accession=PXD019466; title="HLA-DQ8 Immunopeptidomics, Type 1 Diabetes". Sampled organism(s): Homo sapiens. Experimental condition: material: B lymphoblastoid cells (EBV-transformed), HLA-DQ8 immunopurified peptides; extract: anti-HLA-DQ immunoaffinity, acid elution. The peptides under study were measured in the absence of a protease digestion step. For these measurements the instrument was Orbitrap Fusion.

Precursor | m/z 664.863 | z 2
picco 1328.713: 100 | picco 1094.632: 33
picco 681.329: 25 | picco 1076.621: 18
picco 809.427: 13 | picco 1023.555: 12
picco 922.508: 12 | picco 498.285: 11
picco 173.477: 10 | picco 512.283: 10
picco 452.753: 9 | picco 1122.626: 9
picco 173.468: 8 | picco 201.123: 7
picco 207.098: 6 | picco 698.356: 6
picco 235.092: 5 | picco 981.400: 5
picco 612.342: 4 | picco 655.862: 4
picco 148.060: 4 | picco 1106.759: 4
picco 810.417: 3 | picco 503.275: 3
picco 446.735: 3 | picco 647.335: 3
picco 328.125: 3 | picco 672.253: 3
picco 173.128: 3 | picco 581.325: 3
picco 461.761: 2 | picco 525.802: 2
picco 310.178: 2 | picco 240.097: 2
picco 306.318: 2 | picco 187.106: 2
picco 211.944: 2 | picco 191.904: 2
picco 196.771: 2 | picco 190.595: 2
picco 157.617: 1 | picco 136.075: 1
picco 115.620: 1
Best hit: (pyro)-QQGRLDKLTVTS
Certainty: 99%
Modified residues: cyclisation to pyroglutamate on the N-terminus
Calculated monoisotopic mass: 1327.7096 Da
Bond coverage: 7 of 11
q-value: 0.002
Protein's organism: Homo sapiens
Precursor neutral mass: 1327.711 Da
Order taken from the database: Q1-Q2, G3-D6
Fragment assignments: 207.098 is y2 +TS, 240.097 is b2 +(pyro)-QQ, 681.329 is b6, 809.427 is b7 +K, 922.508 is b8 +L, 461.761 is b8^2, 1023.555 is b9 +T, 512.283 is b9^2, 1122.626 is b10 +V, 612.342 is b11^2 +T, 452.753 is b8-18^2, 503.275 is b9-18^2, 1094.632 is a10, 655.862 is parent-18^2, 1328.713 is parent